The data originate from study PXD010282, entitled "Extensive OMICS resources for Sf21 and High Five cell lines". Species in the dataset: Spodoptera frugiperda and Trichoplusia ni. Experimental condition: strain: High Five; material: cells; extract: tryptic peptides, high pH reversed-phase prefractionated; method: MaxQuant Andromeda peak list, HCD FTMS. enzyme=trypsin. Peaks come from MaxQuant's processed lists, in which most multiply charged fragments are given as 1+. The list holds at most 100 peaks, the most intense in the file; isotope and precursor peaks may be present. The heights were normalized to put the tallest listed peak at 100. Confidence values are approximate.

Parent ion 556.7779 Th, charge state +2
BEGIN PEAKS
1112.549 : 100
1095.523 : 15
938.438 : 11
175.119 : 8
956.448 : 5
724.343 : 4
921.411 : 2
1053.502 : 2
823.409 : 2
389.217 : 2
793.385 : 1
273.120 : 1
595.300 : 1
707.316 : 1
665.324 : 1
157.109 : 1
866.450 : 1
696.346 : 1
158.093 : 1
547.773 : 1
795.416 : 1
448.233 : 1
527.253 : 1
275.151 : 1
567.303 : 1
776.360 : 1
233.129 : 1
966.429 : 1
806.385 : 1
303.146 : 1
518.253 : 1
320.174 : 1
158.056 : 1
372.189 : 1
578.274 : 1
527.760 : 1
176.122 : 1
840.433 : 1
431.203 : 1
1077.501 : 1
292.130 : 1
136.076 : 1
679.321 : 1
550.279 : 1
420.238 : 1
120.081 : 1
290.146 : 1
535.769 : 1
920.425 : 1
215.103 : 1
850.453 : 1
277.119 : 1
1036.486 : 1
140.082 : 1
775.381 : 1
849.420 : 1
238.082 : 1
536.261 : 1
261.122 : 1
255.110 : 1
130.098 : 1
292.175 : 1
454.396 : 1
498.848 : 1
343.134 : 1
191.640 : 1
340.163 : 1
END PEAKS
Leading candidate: RYQFEVDR
Conf.: very high
Molecular formula: C49H73N15O15
Calculated mass: 1111.5411 Da
Error: +0.2 ppm
Matched intensity: 87%
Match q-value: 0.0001
Matched peaks:
m/z 120.081: immonium F
m/z 136.076: immonium Y
m/z 157.109: y1-H2O
m/z 158.093: y1-NH3
m/z 175.119: y1
m/z 176.122: y1 13C
m/z 273.120: y2-NH3
m/z 290.146: y2
m/z 292.175: a2
m/z 303.146: b2-NH3
m/z 320.174: b2
m/z 372.189: y3-NH3
m/z 389.217: y3
m/z 420.238: a3
m/z 431.203: b3-NH3
m/z 448.233: b3
m/z 518.253: y4
m/z 547.773: parent-H2O++
m/z 567.303: a4
m/z 578.274: b4-NH3
m/z 595.300: b4
m/z 665.324: y5
m/z 696.346: a5
m/z 707.316: b5-NH3
m/z 724.343: b5
m/z 775.381: y6-H2O
m/z 776.360: y6-NH3
m/z 793.385: y6
m/z 795.416: a6
m/z 806.385: b6-NH3
m/z 823.409: b6
m/z 920.425: b7-H2O
m/z 921.411: b7-NH3
m/z 938.438: b7
m/z 956.448: y7
m/z 1112.549: parent